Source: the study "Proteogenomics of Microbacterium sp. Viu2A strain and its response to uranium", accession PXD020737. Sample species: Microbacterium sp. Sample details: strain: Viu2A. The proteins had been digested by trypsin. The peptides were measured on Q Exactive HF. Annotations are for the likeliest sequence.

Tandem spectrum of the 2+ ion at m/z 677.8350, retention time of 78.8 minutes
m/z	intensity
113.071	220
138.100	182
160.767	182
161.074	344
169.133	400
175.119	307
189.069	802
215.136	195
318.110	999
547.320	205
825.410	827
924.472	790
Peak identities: y1 +R at 175.119 | y5 at 547.320 | y7 +YD at 825.410 | y8 +V at 924.472 | b2 +GM at 189.069 | b3 +E at 318.110 | a2 at 161.074
Candidate peptides:
1) GMEIVYDTASLR (prob. 0.99)
Molecular formula: C58H95N15O20S; Precursor mass error: -3.2 ppm; Matched intensity: 78%; Bond coverage: 6 of 11; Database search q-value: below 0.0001; Protein match: Carbamoyl phosphate synthase large chain (carB, A0AAJ5VEA5); Observed mass: 1353.655 Da